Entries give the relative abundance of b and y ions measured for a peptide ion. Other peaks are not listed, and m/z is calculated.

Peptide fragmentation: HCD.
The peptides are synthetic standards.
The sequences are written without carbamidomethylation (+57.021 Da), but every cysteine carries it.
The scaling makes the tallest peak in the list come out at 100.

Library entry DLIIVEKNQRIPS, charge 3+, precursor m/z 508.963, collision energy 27
106.050 ... 1 y1
203.103 ... 11 y2
229.118 ... 32 b2
316.187 ... 1 y3
342.202 ... 13 b3
357.698 ... 1 y6²⁺
421.746 ... 4 y7²⁺
455.286 ... 2 b4
472.288 ... 1 y4
486.267 ... 9 y8²⁺
535.801 ... 44 y9²⁺
592.343 ... 100 y10²⁺
600.346 ... 1 y5
605.351 ... 1 b10²⁺
648.885 ... 72 y11²⁺
661.893 ... 1 b11²⁺
710.420 ... 1 b12²⁺
714.389 ... 6 y6
842.484 ... 2 y7
971.527 ... 3 y8
1070.595 ... 1 y9

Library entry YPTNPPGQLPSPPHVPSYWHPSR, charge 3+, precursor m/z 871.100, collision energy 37
175.119 ... 14 y1
261.123 ... 17 b2
262.151 ... 2 y2
359.204 ... 25 y3
362.171 ... 8 b3
476.214 ... 12 b4
496.263 ... 11 y4
515.249 ... 5 y8²⁺
573.267 ... 3 b5
633.312 ... 2 y10²⁺
681.839 ... 1 y11²⁺
682.342 ... 9 y5
727.341 ... 2 b7
730.365 ... 16 y12²⁺
742.370 ... 2 b14²⁺
822.408 ... 3 y14²⁺
845.405 ... 4 y6
855.400 ... 10 b8
932.437 ... 6 y7
968.484 ... 6 b9
971.490 ... 2 y17²⁺
1020.016 ... 2 y18²⁺
1029.490 ... 100 y8
1068.542 ... 8 y19²⁺
1128.558 ... 13 y9
1152.568 ... 4 b11
1265.617 ... 7 y10
1362.670 ... 13 y11
1459.723 ... 9 y12
1546.755 ... 3 y13
1643.808 ... 14 y14
1756.892 ... 2 y15

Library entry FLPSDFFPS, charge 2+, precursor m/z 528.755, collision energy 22
106.050 ... 3 y1
203.103 ... 100 y2
261.160 ... 31 b2
350.171 ... 9 y3
707.340 ... 11 b6
796.351 ... 54 y7
854.408 ... 39 b7

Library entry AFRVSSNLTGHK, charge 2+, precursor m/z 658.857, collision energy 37
147.113 ... 32 y1
219.113 ... 44 b2
284.172 ... 36 y2
341.193 ... 21 y3
375.214 ... 10 b3
442.241 ... 12 y4
555.325 ... 10 y5
585.804 ... 11 b11²⁺
762.389 ... 49 b7
843.432 ... 11 y8
875.473 ... 21 b8
942.500 ... 16 y9
976.521 ... 24 b9
1033.542 ... 100 b10
1170.601 ... 8 b11

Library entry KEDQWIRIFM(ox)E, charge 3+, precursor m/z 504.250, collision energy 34
148.060 ... 100 y1
187.090 ... 3 b3²⁺
258.145 ... 9 b2
295.096 ... 10 y2
344.158 ... 2 b5²⁺
373.172 ... 8 b3
442.164 ... 2 y3
478.751 ... 44 b7²⁺
501.230 ... 6 b4
535.293 ... 48 b8²⁺
608.827 ... 58 b9²⁺
682.345 ... 11 b10²⁺
687.310 ... 7 b5
711.349 ... 7 y5
800.394 ... 1 b6
824.433 ... 4 y6
956.495 ... 2 b7
1069.579 ... 1 b8
1216.647 ... 1 b9

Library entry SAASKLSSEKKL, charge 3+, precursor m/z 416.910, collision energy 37
132.102 ... 16 y1
159.076 ... 100 b2
230.114 ... 9 b3
260.197 ... 73 y2
388.292 ... 29 y3
466.792 ... 14 y8²⁺
510.308 ... 22 y9²⁺
545.827 ... 17 y10²⁺
558.325 ... 8 b6
581.346 ... 5 y11²⁺
604.366 ... 17 y5
691.398 ... 72 y6
804.483 ... 60 y7
932.578 ... 13 y8

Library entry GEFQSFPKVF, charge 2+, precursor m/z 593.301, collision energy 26
166.086 ... 44 y1
187.071 ... 31 b2
265.155 ... 16 y2
334.140 ... 22 b3
393.250 ... 13 y3
426.734 ... 9 y7²⁺
461.227 ... 4 b8²⁺
462.198 ... 12 b4
490.302 ... 95 y4
500.269 ... 44 y8²⁺
510.761 ... 6 b9²⁺
549.230 ... 10 b5
564.790 ... 1 y9²⁺
637.371 ... 36 y5
696.299 ... 22 b6
724.403 ... 100 y6
793.352 ... 3 b7
852.461 ... 28 y7
921.446 ... 11 b8
999.530 ... 26 y8
1020.515 ... 40 b9

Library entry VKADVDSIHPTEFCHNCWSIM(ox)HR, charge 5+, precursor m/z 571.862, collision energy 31
175.119 ... 10 y1
228.171 ... 9 b2
230.110 ... 2 y3²⁺
286.652 ... 3 y4²⁺
299.208 ... 3 b3
312.178 ... 9 y2
459.213 ... 19 y3
483.256 ... 4 b9²⁺
503.223 ... 2 y7²⁺
560.245 ... 2 y8²⁺
572.297 ... 100 y4
617.621 ... 3 b16³⁺
628.330 ... 2 b6
628.774 ... 5 y9²⁺
630.933 ... 11 y14³⁺
659.329 ... 9 y5
670.965 ... 6 b17³⁺
676.619 ... 6 y15³⁺
743.324 ... 3 y17³⁺
781.667 ... 20 y18³⁺
782.324 ... 19 y11²⁺
814.689 ... 11 y19³⁺
828.446 ... 4 b8
845.409 ... 3 y6
853.032 ... 7 y20³⁺
897.369 ... 3 y13²⁺
945.895 ... 18 y14²⁺
1014.425 ... 2 y15²⁺

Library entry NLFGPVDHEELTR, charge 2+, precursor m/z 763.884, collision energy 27
175.119 ... 4 y1
228.134 ... 37 b2
276.167 ... 3 y2
375.203 ... 24 b3
389.251 ... 4 y3
392.701 ... 1 y6²⁺
432.224 ... 6 b4
450.215 ... 2 y7²⁺
518.293 ... 5 y4
529.277 ... 1 b5
548.275 ... 30 y9²⁺
576.786 ... 53 y10²⁺
628.345 ... 1 b6
647.336 ... 5 y5
650.320 ... 100 y11²⁺
706.862 ... 11 y12²⁺
743.372 ... 1 b7
784.395 ... 17 y6
880.431 ... 2 b8
899.422 ... 14 y7
998.490 ... 3 y8
1009.474 ... 2 b9
1095.543 ... 28 y9
1138.516 ... 1 b10
1152.564 ... 56 y10
1251.600 ... 1 b11
1299.633 ... 29 y11
1352.648 ... 1 b12

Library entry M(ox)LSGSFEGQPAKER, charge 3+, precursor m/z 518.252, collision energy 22
175.119 ... 2 y1
261.127 ... 20 b2
300.677 ... 6 y5²⁺
348.159 ... 4 b3
393.217 ... 8 y7²⁺
432.257 ... 1 y3
457.738 ... 4 y8²⁺
492.212 ... 1 b5
531.272 ... 6 y9²⁺
574.788 ... 4 y10²⁺
600.346 ... 8 y5
603.299 ... 27 y11²⁺
625.298 ... 1 b12²⁺
639.281 ... 1 b6
646.815 ... 100 y12²⁺
689.819 ... 1 b13²⁺
703.357 ... 10 y13²⁺
768.323 ... 1 b7
785.426 ... 1 y7
825.345 ... 1 b8
953.403 ... 1 b9